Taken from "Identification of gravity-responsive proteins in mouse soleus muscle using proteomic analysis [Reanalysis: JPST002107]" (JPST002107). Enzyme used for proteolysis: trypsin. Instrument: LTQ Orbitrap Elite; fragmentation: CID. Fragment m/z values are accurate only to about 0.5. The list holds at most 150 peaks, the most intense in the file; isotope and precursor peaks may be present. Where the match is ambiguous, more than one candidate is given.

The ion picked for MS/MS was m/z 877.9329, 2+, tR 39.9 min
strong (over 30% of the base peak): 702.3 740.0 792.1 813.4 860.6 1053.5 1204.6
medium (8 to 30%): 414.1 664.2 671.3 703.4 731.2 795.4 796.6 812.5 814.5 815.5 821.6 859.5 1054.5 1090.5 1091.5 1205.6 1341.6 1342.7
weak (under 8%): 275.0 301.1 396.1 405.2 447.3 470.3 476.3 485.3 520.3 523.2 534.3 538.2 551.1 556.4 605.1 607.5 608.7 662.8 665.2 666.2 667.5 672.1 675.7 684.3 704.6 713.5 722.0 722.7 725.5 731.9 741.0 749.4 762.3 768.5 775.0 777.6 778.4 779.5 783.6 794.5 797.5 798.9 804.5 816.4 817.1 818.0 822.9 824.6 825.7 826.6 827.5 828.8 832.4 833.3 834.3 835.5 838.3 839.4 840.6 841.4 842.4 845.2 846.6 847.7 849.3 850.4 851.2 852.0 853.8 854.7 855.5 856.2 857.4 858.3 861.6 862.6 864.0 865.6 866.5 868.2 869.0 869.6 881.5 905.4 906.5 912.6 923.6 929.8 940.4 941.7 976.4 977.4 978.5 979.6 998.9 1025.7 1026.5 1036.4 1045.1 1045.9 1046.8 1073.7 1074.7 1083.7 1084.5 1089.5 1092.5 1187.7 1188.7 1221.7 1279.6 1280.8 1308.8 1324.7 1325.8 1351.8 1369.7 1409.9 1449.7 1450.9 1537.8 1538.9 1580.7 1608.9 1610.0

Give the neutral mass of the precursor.
Subtract 1.00728 from the m/z and multiply the result by 2: 1753.851 Da.

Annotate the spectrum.
y3 = 405.2; y4 = 476.3; y6 = 664.2; y8 = 905.4; y9 = 976.4; y10 = 1090.5; y11 = 1204.6; y12 = 1341.6; y12(2+) = 671.3; y13(2+) = 740.0; y14(2+) = 821.6; b3 = 414.1; b7 = 850.4; b8 = 978.5; b11 = 1279.6; b13 = 1449.7; b14 = 1580.7; b3-H2O = 396.1; b6-NH3 = 762.3; b7-H2O = 832.4; b7-NH3 = 833.3; a4 = 523.2; y8 iso1 = 906.5; y9 iso1 = 977.4; b8 iso1 = 979.6; y11 iso1 = 1205.6; y12 iso1 = 1342.7; b13 iso1 = 1450.9

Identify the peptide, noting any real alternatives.
LYHHNNAQLGMAVMR - confident